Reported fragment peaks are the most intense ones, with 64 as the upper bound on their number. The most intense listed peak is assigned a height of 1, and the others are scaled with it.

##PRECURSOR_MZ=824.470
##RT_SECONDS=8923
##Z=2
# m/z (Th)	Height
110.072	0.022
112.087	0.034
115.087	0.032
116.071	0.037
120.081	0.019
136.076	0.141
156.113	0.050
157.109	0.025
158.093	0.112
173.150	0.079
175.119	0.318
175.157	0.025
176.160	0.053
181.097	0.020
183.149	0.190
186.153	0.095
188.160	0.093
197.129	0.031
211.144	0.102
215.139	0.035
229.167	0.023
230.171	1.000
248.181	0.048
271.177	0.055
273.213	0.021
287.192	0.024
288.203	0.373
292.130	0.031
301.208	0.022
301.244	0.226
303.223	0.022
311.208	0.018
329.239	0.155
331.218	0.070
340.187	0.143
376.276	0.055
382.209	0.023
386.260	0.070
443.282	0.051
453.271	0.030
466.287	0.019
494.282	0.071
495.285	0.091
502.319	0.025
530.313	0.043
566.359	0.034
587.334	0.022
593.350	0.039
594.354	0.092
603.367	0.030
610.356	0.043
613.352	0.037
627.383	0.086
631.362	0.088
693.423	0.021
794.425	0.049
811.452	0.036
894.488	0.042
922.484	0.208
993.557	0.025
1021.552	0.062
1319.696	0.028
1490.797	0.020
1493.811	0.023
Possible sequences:
1. (tmt)-VGGSTYQVPIEIR (confidence 99%)
Modifications: a TMT 6/10/11-plex tag on the N-terminus; Chemical formula: C71[13C]4H123N18[15N]O22; Bonds covered: 10 of 12; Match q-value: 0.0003; Protein: Small ribosomal subunit protein uS7c (rps7, Q4G343)
Peak identities:
175.119 → y1
288.203 → y2
627.383 → y5
1319.696 → y12
329.239 → b1
386.260 → b2
443.282 → b3
530.313 → b4
631.362 → b5
794.425 → b6
922.484 → b7
1021.552 → b8
157.109 → y1-H2O
158.093 → y1-NH3
271.177 → y2-NH3
610.356 → y5-NH3
613.352 → b5-H2O
301.244 → a1
502.319 → a4
603.367 → a5
894.488 → a7
993.557 → a8
183.149 → internal PI-CO
197.129 → internal VP
211.144 → internal PI
292.130 → internal YQ
340.187 → internal PIE
453.271 → internal PIEI
112.087 → immonium R-NH3
136.076 → immonium Y
230.171 → cleaved tag

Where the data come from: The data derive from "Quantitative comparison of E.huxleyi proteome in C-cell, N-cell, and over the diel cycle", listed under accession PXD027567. Organism: Emiliania huxleyi. The proteins had been digested by trypsin. Fragmentation: HCD; instrument: Q Exactive HF.